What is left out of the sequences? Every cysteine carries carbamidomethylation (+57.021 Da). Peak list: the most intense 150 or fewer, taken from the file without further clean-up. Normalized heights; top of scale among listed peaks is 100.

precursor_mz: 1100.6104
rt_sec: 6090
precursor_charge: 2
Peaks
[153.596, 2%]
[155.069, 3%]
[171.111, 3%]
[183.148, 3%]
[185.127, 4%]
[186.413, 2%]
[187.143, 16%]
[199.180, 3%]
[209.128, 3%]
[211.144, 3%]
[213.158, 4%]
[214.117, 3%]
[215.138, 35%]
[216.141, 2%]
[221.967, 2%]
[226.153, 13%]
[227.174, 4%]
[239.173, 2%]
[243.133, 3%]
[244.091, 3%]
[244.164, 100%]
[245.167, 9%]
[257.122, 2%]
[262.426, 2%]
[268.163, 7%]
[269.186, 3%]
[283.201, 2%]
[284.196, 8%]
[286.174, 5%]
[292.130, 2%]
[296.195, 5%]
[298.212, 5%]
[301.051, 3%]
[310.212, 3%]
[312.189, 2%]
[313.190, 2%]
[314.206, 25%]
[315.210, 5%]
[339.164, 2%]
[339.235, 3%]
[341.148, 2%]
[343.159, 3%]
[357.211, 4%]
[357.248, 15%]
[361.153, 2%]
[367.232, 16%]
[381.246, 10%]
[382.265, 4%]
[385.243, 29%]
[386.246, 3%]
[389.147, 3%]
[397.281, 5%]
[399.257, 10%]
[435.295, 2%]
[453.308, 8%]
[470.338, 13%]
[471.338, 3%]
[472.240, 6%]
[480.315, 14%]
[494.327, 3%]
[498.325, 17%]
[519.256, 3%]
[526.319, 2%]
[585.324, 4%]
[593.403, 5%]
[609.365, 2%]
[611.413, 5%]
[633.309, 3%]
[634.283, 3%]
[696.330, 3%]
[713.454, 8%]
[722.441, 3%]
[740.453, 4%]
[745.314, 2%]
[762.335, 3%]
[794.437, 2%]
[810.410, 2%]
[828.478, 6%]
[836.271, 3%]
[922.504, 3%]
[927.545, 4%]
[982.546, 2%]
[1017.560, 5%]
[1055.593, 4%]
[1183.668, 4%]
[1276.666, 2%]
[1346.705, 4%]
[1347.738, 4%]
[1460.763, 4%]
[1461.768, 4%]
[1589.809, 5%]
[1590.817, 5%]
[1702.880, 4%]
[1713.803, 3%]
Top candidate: TLVALLENYQQVDGSVLIPK
Probability: 99%
Modifications: none | Chemical formula: C100H166N24O31 | Monoisotopic mass: 2199.2151 Da | Explained intensity: 78% | Cleavages seen: 15 of 19 | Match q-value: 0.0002 | Protein: Serine--tRNA ligase (serS, A0A0K2GAW0) | Species: Nitrospira moscoviensis | Neutral mass: 2199.206 Da
Annotated peaks: 171.111 (internal VA), 183.148 (internal IP-CO), 185.127 (internal AL), 187.143 (a2), 199.180 (internal LL-CO), 211.144 (internal IP), 213.158 (internal LV), 215.138 (b2), 216.141 (b2 13C), 226.153 (y2-H2O), 227.174 (internal LL), 243.133 (internal LE), 244.091 (internal EN), 244.164 (y2), 245.167 (y2 13C), 257.122 (internal QQ), 284.196 (internal LVA), 292.130 (internal YQ), 296.195 (b3-H2O), 298.212 (internal ALL), 314.206 (b3), 315.210 (b3 13C), 339.235 (y3-H2O), 343.159 (internal QVD), 357.211 (internal GSVL), 357.248 (y3), 367.232 (b4-H2O), 385.243 (b4), 386.246 (b4 13C), 397.281 (internal LVAL), 453.308 (y4-NH3), 470.338 (y4), 471.338 (y4 13C), 480.315 (b5-H2O), 498.325 (b5), 519.256 (internal YQQV), 593.403 (b6-H2O), 611.413 (b6), 713.454 (y7), 722.441 (b7-H2O), 740.453 (b7), 828.478 (y8), 927.545 (y9), 1017.560 (b9), 1055.593 (y10), 1183.668 (y11), 1346.705 (y12), 1460.763 (y13), 1461.768 (y13 13C), 1589.809 (y14), 1590.817 (y14 13C), 1702.880 (y15)

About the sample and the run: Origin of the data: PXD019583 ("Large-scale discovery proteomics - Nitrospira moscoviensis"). Sample from Nitrospira moscoviensis. Sample conditions: run type: fraction series; strain: M-1; genome: NZ_CP011801.1; material: cells; medium: NOB mineral salts medium with nitrite; setting: membrane bioreactor, steady state; extract: soluble protein fraction, high pH reversed-phase fractionated; fraction: high pH fraction 7. Proteolysis was carried out with trypsin. The instrument was Q Exactive.